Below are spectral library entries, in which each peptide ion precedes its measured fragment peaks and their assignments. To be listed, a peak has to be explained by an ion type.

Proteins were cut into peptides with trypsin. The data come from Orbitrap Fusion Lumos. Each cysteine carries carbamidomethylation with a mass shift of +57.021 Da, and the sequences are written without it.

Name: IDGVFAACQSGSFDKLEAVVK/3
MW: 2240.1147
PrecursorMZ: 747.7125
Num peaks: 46
120.0807 28 immonium F
129.1021 35 y1-H2O
130.0862 10 y1-NH3
133.0428 11 immonium C(cam)
147.1127 22 y1
191.1178 10 internal FA-CO
201.1231 21 a2
219.1126 20 internal FA
229.1179 44 b2
232.0745 10 internal AC
244.1289 13 internal DK
246.1809 33 y2
272.1234 28 internal DGV
286.1392 100 b3
289.0960 16 internal CQ
290.1500 12 internal FAA
303.1123 8 internal AAC
304.1653 11 internal GVF
345.2488 10 y3
357.2131 35 a4
360.1340 6 internal ACQ
375.1995 7 internal GVFA
376.1283 5 internal CQS
385.2043 9 b4
416.2859 18 y4
419.1925 10 internal DGVF
450.1806 5 internal FAAC
545.3287 11 y5
658.4136 10 y6
786.5081 15 y7
901.5323 9 y8
1048.6051 9 y9
1135.6442 8 y10
1192.6558 29 y11
1279.6885 41 y12
1390.7241 23 y13-NH3
1407.7451 22 y13
1549.7596 10 y14-H2O
1567.7759 48 y14
1621.7952 7 y15-NH3
1638.8129 57 y15
1692.8228 5 y16-NH3
1709.8501 45 y16
1856.9188 63 y17
2013.0133 9 y19
2128.0371 12 y20
Est. probability: 99%

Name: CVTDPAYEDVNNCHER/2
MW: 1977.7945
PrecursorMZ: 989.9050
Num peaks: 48
133.0427 7 a1
136.0751 2 immonium Y
141.1019 11 internal PA-CO
169.0967 15 internal PA
175.1188 7 y1
201.1227 2 internal VT
217.0814 2 internal TD
232.1107 85 a2
260.1055 32 b2
284.1242 4 internal DPA
293.1126 2 internal YE
304.1603 6 y2
314.1345 2 internal TDP
332.1595 5 internal PAY
343.1429 5 b3-H2O
361.1530 12 b3
385.1731 4 internal TDPA
408.1395 2 internal YED
424.1952 2 y3-NH3
441.2189 6 y3
458.1690 8 b4-H2O
461.2038 5 internal PAYE
476.1788 13 b4
576.2295 9 internal PAYED
584.2241 2 y4-NH3
601.2500 7 y4
644.2679 3 b6
659.7590 2 y10-NH3²⁺
698.2665 3 y5-NH3
715.2900 8 y5
807.3345 2 b7
812.3031 4 y6-NH3
829.3327 22 y6
911.3748 3 y7-NH3
928.4022 37 y7
1026.4031 4 y8-NH3
1043.4279 30 y8
1154.4580 6 y9-H2O
1172.4716 35 y9
1318.5071 4 y10-NH3
1335.5342 39 y10
1389.5494 2 y11-NH3
1406.5718 18 y11
1485.6238 2 y12-H2O
1486.6014 8 y12-NH3
1503.6212 100 y12
1618.6483 7 y13
1719.6978 8 y14
Est. probability: 99%

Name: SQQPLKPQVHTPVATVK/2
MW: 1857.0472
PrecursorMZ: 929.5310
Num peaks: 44
101.0707 17 immonium Q
110.0708 5 immonium H
129.1020 59 y1-H2O
147.1123 11 y1
169.1325 6 internal PV-CO
183.1491 17 internal PL-CO
197.1281 6 internal PV
211.1438 18 internal PL
216.0974 46 b2
226.1187 7 internal QP
239.1137 7 internal HT
242.1866 12 internal LK
246.1813 7 y2
268.1647 7 internal PVA
325.1860 6 internal PQV
327.1306 8 b3-NH3
339.2007 5 internal QPL
339.2396 50 internal PLK
344.1546 28 b3
347.2269 12 y3
369.2154 11 internal TPVA
418.2668 15 y4
441.2078 12 b4
462.2458 7 internal PQVH
563.2914 17 internal PQVHT
596.3719 9 y6-H2O
614.3873 54 y6
622.8423 11 b11²⁺
652.8878 7 y12²⁺
663.4180 9 internal PLKPQV
715.4413 11 y7
757.9587 15 y14²⁺
812.9743 7 y15-H2O²⁺
834.4791 7 y8-H2O
852.4944 14 y8
921.0213 8 p-NH3²⁺
1158.6663 21 y11-H2O
1176.6709 100 y11
1244.6702 14 b11
1304.7664 6 y12
1514.8943 29 y14
1594.8734 14 b15-H2O
1693.9337 9 b16-H2O
1858.0610 78 p
Est. probability: 99%

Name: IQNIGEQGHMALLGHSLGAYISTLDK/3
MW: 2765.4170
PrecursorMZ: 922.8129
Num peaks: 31
101.0704 8 immonium Q
110.0711 31 immonium H
129.1024 12 y1-H2O
130.0857 11 y1-NH3
136.0755 9 immonium Y
147.1125 13 y1
167.0914 6 internal GH-CO
195.0879 14 internal GH
225.0986 11 internal HS
225.1227 20 b2-NH3
242.1495 100 b2
243.1093 22 internal QN
262.1390 31 y2
292.1296 7 internal GAY
339.1655 13 b3-NH3
356.1915 77 b3
375.2262 14 y3
476.2710 18 y4
563.3036 38 y5
676.3868 11 y6
839.4490 15 y7
843.9251 12 b16²⁺
910.4728 11 y8
964.5066 9 b19²⁺
967.5057 31 y9
1080.5874 18 y10
1108.5002 9 b10
1167.6182 43 y11
1304.6722 11 y12
1361.6970 20 y13
2298.1455 71 y22
Est. probability: 99%

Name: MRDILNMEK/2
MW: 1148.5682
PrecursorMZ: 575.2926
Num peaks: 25
102.0549 3 immonium E
104.0526 5 immonium M
129.1021 7 y1-H2O
130.0860 6 y1-NH3
147.1125 9 y1
258.1441 7 y2-H2O
271.1207 2 b2-NH3
276.1540 4 y2
288.1477 1 b2
403.1738 3 b3
407.1936 3 y3
488.2609 1 a4
516.2585 3 b4
521.2363 2 y4
566.2863 2 p-H2O²⁺
566.7816 3 p-NH3²⁺
629.3463 7 b5
726.3577 1 b6-NH3
743.3841 25 b6
846.4302 11 a7
862.4274 2 y7
874.4246 11 b7
975.4709 8 a8
1003.4671 13 b8
1149.5746 100 p
Est. probability: 99%